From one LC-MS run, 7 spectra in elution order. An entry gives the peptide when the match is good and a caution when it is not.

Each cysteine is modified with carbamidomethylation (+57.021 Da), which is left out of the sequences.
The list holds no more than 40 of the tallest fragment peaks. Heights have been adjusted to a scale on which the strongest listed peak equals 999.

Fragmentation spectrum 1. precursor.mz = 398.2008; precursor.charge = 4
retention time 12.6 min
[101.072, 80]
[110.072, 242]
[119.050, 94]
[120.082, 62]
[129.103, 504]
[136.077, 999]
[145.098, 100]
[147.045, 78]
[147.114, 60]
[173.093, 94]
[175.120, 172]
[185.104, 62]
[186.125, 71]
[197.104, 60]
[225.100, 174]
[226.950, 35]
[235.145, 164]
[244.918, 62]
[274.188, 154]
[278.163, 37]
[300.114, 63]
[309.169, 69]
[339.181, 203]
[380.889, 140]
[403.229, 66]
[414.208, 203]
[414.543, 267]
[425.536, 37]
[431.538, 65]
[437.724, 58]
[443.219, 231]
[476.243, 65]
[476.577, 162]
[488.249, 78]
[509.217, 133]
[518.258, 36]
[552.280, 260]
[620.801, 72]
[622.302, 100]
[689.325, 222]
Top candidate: YVSHGATGKGNDQ(+0.98)VR, 95%
Chemical formula: C66H104N22O24
Bonds covered: 11 of 14
Taxon: Homo sapiens
Measured neutral mass: 1588.774 Da
Fragment assignments:
[101.072, 80] unknown
[110.072, 242] imm H
[119.050, 94] unknown
[120.082, 62] unknown
[129.103, 504] unknown
[136.077, 999] imm Y
[145.098, 100] internal-AT-CO
[147.045, 78] unknown
[147.114, 60] unknown
[173.093, 94] internal-AT
[175.120, 172] y(1)
[185.104, 62] unknown
[186.125, 71] internal-GK
[197.104, 60] internal-SH-CO
[225.100, 174] internal-SH
[226.950, 35] unknown
[235.145, 164] a(2)
[244.918, 62] unknown
[274.188, 154] y(2)
[278.163, 37] unknown
[300.114, 63] unknown
[309.169, 69] unknown
[339.181, 203] unknown
[380.889, 140] unknown
[403.229, 66] y(3)
[414.208, 203] y(12) 3+
[414.543, 267] y(12) 3+ isotope
[425.536, 37] unknown
[431.538, 65] unknown
[437.724, 58] y(8) 2+
[443.219, 231] y(13) 3+
[476.243, 65] y(14) 3+
[476.577, 162] unknown
[488.249, 78] y(9) 2+
[509.217, 133] unknown
[518.258, 36] y(4)
[552.280, 260] y(11) 2+
[620.801, 72] y(12) 2+
[622.302, 100] unknown
[689.325, 222] y(6)

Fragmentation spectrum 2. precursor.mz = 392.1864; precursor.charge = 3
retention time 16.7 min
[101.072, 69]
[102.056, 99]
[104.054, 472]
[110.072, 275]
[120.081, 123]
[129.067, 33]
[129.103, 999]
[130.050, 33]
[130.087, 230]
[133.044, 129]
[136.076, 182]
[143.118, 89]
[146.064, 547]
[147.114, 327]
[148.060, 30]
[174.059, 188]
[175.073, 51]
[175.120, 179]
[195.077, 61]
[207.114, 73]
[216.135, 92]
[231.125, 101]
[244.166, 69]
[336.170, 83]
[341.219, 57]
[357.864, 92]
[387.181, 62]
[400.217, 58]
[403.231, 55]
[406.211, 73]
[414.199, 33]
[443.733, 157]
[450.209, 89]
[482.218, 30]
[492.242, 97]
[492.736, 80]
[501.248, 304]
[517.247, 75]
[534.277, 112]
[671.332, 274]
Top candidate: (+42.01)-MDSKHQCVK, 99%
Chemical formula: C47H79N15O16S2
Bonds covered: 7 of 8
Taxon: Homo sapiens
Measured neutral mass: 1173.537 Da
Fragment assignments:
[101.072, 69] imm Q
[102.056, 99] unknown
[104.054, 472] imm M
[110.072, 275] imm H
[120.081, 123] unknown
[129.067, 33] unknown
[129.103, 999] y(1)-H2O
[130.050, 33] unknown
[130.087, 230] y(1)-NH3
[133.044, 129] imm C(cam)
[136.076, 182] unknown
[143.118, 89] unknown
[146.064, 547] a(1)
[147.114, 327] y(1)
[148.060, 30] unknown
[174.059, 188] b(1)
[175.073, 51] unknown
[175.120, 179] unknown
[195.077, 61] unknown
[207.114, 73] unknown
[216.135, 92] internal-SK
[231.125, 101] unknown
[244.166, 69] unknown
[336.170, 83] y(5) 2+
[341.219, 57] unknown
[357.864, 92] unknown
[387.181, 62] unknown
[400.217, 58] y(6) 2+
[403.231, 55] unknown
[406.211, 73] y(3)
[414.199, 33] unknown
[443.733, 157] y(7) 2+
[450.209, 89] unknown
[482.218, 30] unknown
[492.242, 97] y(8)-H2O 2+
[492.736, 80] y(8)-NH3 2+
[501.248, 304] y(8) 2+
[517.247, 75] y(4)-NH3
[534.277, 112] y(4)
[671.332, 274] y(5)

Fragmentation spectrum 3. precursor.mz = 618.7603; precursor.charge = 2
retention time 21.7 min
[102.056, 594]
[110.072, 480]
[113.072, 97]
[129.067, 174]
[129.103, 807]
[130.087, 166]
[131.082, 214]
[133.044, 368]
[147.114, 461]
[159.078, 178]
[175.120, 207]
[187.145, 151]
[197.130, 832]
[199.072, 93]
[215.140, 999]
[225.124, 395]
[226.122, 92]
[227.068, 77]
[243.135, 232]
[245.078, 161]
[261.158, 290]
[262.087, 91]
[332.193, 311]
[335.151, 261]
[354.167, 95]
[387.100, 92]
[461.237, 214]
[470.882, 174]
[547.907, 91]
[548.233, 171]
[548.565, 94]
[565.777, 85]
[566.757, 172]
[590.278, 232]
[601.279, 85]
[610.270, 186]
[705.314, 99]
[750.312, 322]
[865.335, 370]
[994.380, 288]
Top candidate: ELEDCEQ(+0.98)ANK, 98%
Chemical formula: C48H77N13O23S
Bonds covered: 8 of 9
Taxon: Homo sapiens
Measured neutral mass: 1235.506 Da
Fragment assignments:
[102.056, 594] a(1)
[110.072, 480] unknown
[113.072, 97] unknown
[129.067, 174] unknown
[129.103, 807] y(1)-H2O
[130.087, 166] y(1)-NH3
[131.082, 214] unknown
[133.044, 368] imm C(cam)
[147.114, 461] y(1)
[159.078, 178] unknown
[175.120, 207] unknown
[187.145, 151] unknown
[197.130, 832] unknown
[199.072, 93] unknown
[215.140, 999] a(2)
[225.124, 395] b(2)-H2O
[226.122, 92] unknown
[227.068, 77] internal-ED-H2O
[243.135, 232] b(2)
[245.078, 161] internal-ED
[261.158, 290] y(2)
[262.087, 91] unknown
[332.193, 311] y(3)
[335.151, 261] unknown
[354.167, 95] b(3)-H2O
[387.100, 92] unknown
[461.237, 214] y(4)
[470.882, 174] unknown
[547.907, 91] unknown
[548.233, 171] unknown
[548.565, 94] unknown
[565.777, 85] unknown
[566.757, 172] unknown
[590.278, 232] y(5)
[601.279, 85] unknown
[610.270, 186] unknown
[705.314, 99] unknown
[750.312, 322] y(6)
[865.335, 370] y(7)
[994.380, 288] y(8)

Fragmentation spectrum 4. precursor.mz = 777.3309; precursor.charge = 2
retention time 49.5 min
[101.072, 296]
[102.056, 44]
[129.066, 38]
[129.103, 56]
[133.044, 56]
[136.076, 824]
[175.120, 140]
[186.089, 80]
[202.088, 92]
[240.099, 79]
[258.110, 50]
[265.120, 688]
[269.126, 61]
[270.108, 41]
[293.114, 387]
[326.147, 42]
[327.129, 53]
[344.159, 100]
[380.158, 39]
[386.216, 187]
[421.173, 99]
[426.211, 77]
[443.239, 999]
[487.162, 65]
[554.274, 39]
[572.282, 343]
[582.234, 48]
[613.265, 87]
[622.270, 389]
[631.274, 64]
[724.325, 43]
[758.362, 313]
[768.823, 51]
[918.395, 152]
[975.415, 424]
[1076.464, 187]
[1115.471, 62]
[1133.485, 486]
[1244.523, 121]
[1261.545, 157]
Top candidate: YEQGTGCWQ(+0.98)GPNR, 99%
Chemical formula: C65H92N20O23S
Bonds covered: 10 of 12
Taxon: Homo sapiens
Measured neutral mass: 1552.647 Da
Fragment assignments:
[101.072, 296] imm Q
[102.056, 44] imm E
[129.066, 38] unknown
[129.103, 56] unknown
[133.044, 56] imm C(cam)
[136.076, 824] imm Y
[175.120, 140] y(1)
[186.089, 80] internal-QG
[202.088, 92] unknown
[240.099, 79] internal-EQ-H2O
[258.110, 50] internal-EQ
[265.120, 688] a(2)
[269.126, 61] internal-GPN
[270.108, 41] unknown
[293.114, 387] b(2)
[326.147, 42] unknown
[327.129, 53] unknown
[344.159, 100] internal-QGTG
[380.158, 39] unknown
[386.216, 187] y(3)
[421.173, 99] b(3)
[426.211, 77] y(4)-NH3
[443.239, 999] y(4)
[487.162, 65] unknown
[554.274, 39] unknown
[572.282, 343] y(5)
[582.234, 48] unknown
[613.265, 87] unknown
[622.270, 389] y(11)-H2O 2+
[631.274, 64] y(11) 2+
[724.325, 43] unknown
[758.362, 313] y(6)
[768.823, 51] parent-NH3 2+
[918.395, 152] y(7)
[975.415, 424] y(8)
[1076.464, 187] y(9)
[1115.471, 62] y(10)-H2O
[1133.485, 486] y(10)
[1244.523, 121] y(11)-NH3
[1261.545, 157] y(11)

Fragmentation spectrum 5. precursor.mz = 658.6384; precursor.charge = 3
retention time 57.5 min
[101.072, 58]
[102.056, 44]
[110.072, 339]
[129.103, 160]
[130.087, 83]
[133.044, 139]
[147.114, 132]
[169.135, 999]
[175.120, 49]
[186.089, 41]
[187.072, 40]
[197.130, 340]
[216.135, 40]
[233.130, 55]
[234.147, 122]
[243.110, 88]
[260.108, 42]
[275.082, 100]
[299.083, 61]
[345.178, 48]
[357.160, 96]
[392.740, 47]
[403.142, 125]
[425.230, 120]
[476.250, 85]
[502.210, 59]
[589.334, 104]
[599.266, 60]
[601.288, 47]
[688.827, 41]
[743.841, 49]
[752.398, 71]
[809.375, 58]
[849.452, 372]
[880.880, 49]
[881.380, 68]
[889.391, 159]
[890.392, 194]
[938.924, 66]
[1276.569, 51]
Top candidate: PVCNQ(+0.98)VECHPYLNQSK, 50%; or PVCN(+0.98)QVECHPYLNQSK, 50%
Taxon: Homo sapiens
Measured neutral mass: 1972.893 Da
Fragment assignments (first sequence):
[101.072, 58] imm Q
[102.056, 44] imm E
[110.072, 339] imm H
[129.103, 160] y(1)-H2O
[130.087, 83] y(1)-NH3
[133.044, 139] imm C(cam)
[147.114, 132] y(1)
[169.135, 999] a(2)
[175.120, 49] unknown
[186.089, 41] unknown
[187.072, 40] unknown
[197.130, 340] b(2)
[216.135, 40] y(2)-H2O
[233.130, 55] unknown
[234.147, 122] y(2)
[243.110, 88] internal-NQ
[260.108, 42] internal-VC
[275.082, 100] internal-CN
[299.083, 61] unknown
[345.178, 48] y(3)-NH3
[357.160, 96] b(3)
[392.740, 47] unknown
[403.142, 125] unknown
[425.230, 120] y(7) 2+
[476.250, 85] y(4)
[502.210, 59] unknown
[589.334, 104] y(5)
[599.266, 60] unknown
[601.288, 47] unknown
[688.827, 41] unknown
[743.841, 49] y(12)-NH3 2+
[752.398, 71] y(6)
[809.375, 58] y(13) 2+
[849.452, 372] y(7)
[880.880, 49] y(14)-NH3 2+
[881.380, 68] y(14)-NH3 2+ isotope
[889.391, 159] y(14) 2+
[890.392, 194] unknown
[938.924, 66] y(15) 2+
[1276.569, 51] unknown

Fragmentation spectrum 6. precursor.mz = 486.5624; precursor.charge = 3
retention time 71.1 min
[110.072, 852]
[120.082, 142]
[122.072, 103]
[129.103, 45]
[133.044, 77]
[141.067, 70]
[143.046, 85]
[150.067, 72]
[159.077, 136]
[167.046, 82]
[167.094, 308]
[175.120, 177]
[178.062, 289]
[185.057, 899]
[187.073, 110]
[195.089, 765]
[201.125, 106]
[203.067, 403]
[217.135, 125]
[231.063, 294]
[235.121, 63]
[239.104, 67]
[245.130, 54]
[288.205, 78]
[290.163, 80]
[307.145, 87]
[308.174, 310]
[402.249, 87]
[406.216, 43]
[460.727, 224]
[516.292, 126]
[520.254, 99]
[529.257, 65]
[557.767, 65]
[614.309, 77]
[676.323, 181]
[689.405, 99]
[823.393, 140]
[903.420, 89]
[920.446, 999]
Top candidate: N(+0.98)DLGHPFCNNLR, 99%
Chemical formula: C61H92N20O20S
Bonds covered: 10 of 11
Taxon: Homo sapiens
Measured neutral mass: 1456.665 Da
Fragment assignments:
[110.072, 852] imm H
[120.082, 142] imm F
[122.072, 103] unknown
[129.103, 45] unknown
[133.044, 77] imm C(cam)
[141.067, 70] unknown
[143.046, 85] unknown
[150.067, 72] unknown
[159.077, 136] unknown
[167.046, 82] unknown
[167.094, 308] internal-GH-CO
[175.120, 177] y(1)
[178.062, 289] unknown
[185.057, 899] unknown
[187.073, 110] unknown
[195.089, 765] internal-GH
[201.125, 106] unknown
[203.067, 403] a(2)
[217.135, 125] internal-PF-CO
[231.063, 294] b(2)
[235.121, 63] internal-HP
[239.104, 67] unknown
[245.130, 54] internal-PF
[288.205, 78] y(2)
[290.163, 80] unknown
[307.145, 87] unknown
[308.174, 310] internal-LGH
[402.249, 87] y(3)
[406.216, 43] unknown
[460.727, 224] y(7) 2+
[516.292, 126] y(4)
[520.254, 99] unknown
[529.257, 65] y(8) 2+
[557.767, 65] y(9) 2+
[614.309, 77] y(10) 2+
[676.323, 181] y(5)
[689.405, 99] unknown
[823.393, 140] y(6)
[903.420, 89] y(7)-NH3
[920.446, 999] y(7)

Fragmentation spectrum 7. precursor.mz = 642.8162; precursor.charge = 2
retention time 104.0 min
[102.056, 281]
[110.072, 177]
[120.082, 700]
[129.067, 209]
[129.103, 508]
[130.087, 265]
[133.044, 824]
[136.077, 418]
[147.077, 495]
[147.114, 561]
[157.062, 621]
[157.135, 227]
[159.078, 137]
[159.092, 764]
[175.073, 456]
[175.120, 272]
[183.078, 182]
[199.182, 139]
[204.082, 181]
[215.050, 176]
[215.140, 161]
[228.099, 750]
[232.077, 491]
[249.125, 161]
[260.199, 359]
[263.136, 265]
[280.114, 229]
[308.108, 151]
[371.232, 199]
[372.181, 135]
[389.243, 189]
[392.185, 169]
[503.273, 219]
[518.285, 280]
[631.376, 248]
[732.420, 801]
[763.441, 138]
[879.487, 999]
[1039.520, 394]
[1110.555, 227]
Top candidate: SSACFTLQ(+0.98)ELK, 99%
Chemical formula: C55H89N13O20S
Bonds covered: 9 of 10
Taxon: Homo sapiens
Measured neutral mass: 1283.618 Da
Fragment assignments:
[102.056, 281] imm E
[110.072, 177] unknown
[120.082, 700] imm F
[129.067, 209] unknown
[129.103, 508] y(1)-H2O
[130.087, 265] y(1)-NH3
[133.044, 824] imm C(cam)
[136.077, 418] unknown
[147.077, 495] a(2)
[147.114, 561] y(1)
[157.062, 621] b(2)-H2O
[157.135, 227] unknown
[159.078, 137] internal-SA
[159.092, 764] unknown
[175.073, 456] b(2)
[175.120, 272] unknown
[183.078, 182] unknown
[199.182, 139] unknown
[204.082, 181] internal-AC-CO
[215.050, 176] unknown
[215.140, 161] internal-TL
[228.099, 750] b(3)-H2O
[232.077, 491] internal-AC
[249.125, 161] internal-FT
[260.199, 359] y(2)
[263.136, 265] unknown
[280.114, 229] internal-CF-CO
[308.108, 151] internal-CF
[371.232, 199] y(3)-H2O
[372.181, 135] internal-LQ(+0.98)E
[389.243, 189] y(3)
[392.185, 169] unknown
[503.273, 219] unknown
[518.285, 280] y(4)
[631.376, 248] y(5)
[732.420, 801] y(6)
[763.441, 138] unknown
[879.487, 999] y(7)
[1039.520, 394] y(8)
[1110.555, 227] y(9)

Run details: The sample was prepared from Homo sapiens. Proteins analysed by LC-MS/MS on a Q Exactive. Recorded for this sample: method: Q Exactive, LC-MS/MS. enzyme=trypsin. Fragmentation technique: HCD.